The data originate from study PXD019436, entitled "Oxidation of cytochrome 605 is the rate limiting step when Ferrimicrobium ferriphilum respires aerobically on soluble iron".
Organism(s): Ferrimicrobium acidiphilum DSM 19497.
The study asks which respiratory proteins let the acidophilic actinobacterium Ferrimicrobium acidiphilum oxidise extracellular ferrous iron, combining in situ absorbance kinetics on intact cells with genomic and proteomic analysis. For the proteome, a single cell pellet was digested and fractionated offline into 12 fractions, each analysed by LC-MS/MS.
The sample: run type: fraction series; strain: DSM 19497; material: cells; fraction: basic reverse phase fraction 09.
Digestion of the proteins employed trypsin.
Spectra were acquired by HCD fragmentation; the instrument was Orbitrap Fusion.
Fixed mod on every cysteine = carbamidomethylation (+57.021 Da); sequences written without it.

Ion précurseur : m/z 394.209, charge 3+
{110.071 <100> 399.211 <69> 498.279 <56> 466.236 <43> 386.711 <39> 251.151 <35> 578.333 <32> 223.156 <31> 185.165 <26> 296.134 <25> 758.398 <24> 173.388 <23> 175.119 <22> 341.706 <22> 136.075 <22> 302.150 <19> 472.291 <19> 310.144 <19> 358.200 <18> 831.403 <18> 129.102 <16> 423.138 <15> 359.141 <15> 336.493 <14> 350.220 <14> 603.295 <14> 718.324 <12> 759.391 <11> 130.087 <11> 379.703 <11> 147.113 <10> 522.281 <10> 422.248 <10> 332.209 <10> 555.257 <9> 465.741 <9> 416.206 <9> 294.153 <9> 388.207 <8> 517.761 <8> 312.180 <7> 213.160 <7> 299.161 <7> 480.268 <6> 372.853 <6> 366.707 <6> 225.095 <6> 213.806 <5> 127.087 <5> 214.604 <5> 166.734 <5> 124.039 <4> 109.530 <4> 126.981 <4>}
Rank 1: HLVLDHGVM[Dioxidation]K (fairly confident)
Modified residues: dioxidation on M9; Formula: C51H85N15O15S; Matched intensity: 54%; Backbone bonds with an ion: 9 of 9; Protein's organism: Ferrimicrobium acidiphilum
Labelled peaks:
| m/z | ion |
|---|---|
| 110.071 | imm. H |
| 129.102 | y1-H2O |
| 130.087 | y1-NH3 |
| 147.113 | y1 |
| 185.165 | internal-LV-CO |
| 213.160 | internal-LV |
| 223.156 | a2 |
| 251.151 | b2 |
| 302.150 | y5(2+) |
| 310.144 | y2 |
| 332.209 | b3-H2O |
| 350.220 | b3 |
| 358.200 | b6(2+) |
| 386.711 | b7(2+) |
| 388.207 | parent-H2O(3+) |
| 416.206 | y7(2+) |
| 465.741 | y8(2+) |
| 466.236 | y4 |
| 517.761 | b9(2+) |
| 522.281 | y9(2+) |
| 578.333 | b5 |
| 603.295 | y5 |
| 718.324 | y6 |
| 831.403 | y7 |